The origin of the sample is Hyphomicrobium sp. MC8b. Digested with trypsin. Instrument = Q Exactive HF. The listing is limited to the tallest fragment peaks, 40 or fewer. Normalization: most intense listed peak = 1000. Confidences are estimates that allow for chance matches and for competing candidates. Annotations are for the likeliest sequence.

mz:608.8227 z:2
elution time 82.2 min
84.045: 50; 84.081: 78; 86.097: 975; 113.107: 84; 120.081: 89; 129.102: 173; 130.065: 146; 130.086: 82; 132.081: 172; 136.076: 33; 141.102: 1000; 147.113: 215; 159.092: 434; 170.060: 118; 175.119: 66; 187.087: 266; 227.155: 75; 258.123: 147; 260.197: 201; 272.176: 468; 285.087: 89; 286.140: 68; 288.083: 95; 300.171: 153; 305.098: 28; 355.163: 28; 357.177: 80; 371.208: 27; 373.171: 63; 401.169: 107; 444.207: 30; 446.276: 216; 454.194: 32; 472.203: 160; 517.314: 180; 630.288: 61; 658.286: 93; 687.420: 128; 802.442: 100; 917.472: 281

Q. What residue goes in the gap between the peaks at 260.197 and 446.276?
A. The match is tryptophan (W): gap 186.079, residue mass 186.079.

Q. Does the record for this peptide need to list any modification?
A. No reportable modification.

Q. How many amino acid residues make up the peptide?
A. Its length is 10 residues.

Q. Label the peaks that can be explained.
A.
147.113 y1
260.197 y2
446.276 y3
517.314 y4
687.420 y6
802.442 y7
917.472 y8
300.171 b2
129.102 y1-H2O
130.086 y1-NH3
272.176 a2
258.123 internal AW
286.140 internal DGI
288.083 internal DDG
357.177 internal DGIA
371.208 internal IAW
401.169 internal DDGI
84.081 K-NH3 immonium
86.097 L/I immonium
159.092 W immonium

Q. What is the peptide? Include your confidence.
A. {"LWDDGIAWLK": "99%"}

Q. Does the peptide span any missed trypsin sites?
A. Zero missed sites.

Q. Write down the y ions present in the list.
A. y1, y2, y3, y4, y6, y7 and y8.

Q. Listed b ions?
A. b2.

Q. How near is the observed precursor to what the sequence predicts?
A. We calculate m/z 608.8217, so the error is +1.7 ppm.